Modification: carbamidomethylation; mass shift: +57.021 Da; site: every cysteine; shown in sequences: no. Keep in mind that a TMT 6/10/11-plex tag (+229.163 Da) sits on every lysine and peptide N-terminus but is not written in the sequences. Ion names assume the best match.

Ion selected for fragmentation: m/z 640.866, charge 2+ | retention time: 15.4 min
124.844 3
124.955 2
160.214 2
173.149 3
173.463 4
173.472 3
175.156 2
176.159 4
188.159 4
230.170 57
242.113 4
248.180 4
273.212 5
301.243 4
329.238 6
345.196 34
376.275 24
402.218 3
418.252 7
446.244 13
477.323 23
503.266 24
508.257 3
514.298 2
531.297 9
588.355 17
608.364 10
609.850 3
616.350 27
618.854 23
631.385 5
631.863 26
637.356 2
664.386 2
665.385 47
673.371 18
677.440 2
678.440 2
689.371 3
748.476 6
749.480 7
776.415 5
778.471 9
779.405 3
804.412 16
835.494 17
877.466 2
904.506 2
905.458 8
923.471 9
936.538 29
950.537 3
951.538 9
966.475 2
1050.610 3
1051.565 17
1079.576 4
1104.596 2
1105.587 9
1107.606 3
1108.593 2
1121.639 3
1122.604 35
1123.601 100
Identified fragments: 376.275 y1 +K, 477.323 y2 +T, 608.364 y3 +M, 665.385 y4 +G, 778.471 y5 +I, 835.494 y6 +G, 418.252 y6(2+), 936.538 y7 +T, 345.196 b1 +D, 446.244 b2 +T, 503.266 b3 +G, 616.350 b4 +I, 673.371 b5 +G, 804.412 b6 +M, 905.458 b7 +T, 588.355 a4, 776.415 a6, 877.466 a7, 631.863 precursor-H2O(2+), 230.170 cleaved tag
Interpretation: DTGIGMTK [high]
Modified residues: only the fixed ones
Explained intensity: 56%
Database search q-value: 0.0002
Protein's organism: Chaetomium thermophilum
Order not fixed by the main ion series: none
Likely also present: VSDASLTK, charge 2, m/z 639.89; its peaks: 531.297 b3, 677.440 y4, 689.371 b5, 748.476 y5, 950.537 y7

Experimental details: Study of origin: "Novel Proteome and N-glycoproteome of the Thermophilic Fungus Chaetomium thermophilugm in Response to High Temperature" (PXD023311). In terms of species, the sample is from Thermochaetoides thermophila. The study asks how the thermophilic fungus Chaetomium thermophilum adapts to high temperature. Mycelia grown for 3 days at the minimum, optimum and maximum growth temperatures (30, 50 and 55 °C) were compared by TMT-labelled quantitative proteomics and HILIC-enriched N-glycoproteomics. Sample conditions: strain: CGMCC 3.17990; material: mycelium; medium: CCM medium; time: 3 days growth; temperature: 30, 50 and 55 °C mixed in one TMT set; fraction: 3. Digestion of the proteins employed trypsin. The mass spectrometer used was Q Exactive Plus, with HCD as the fragmentation method.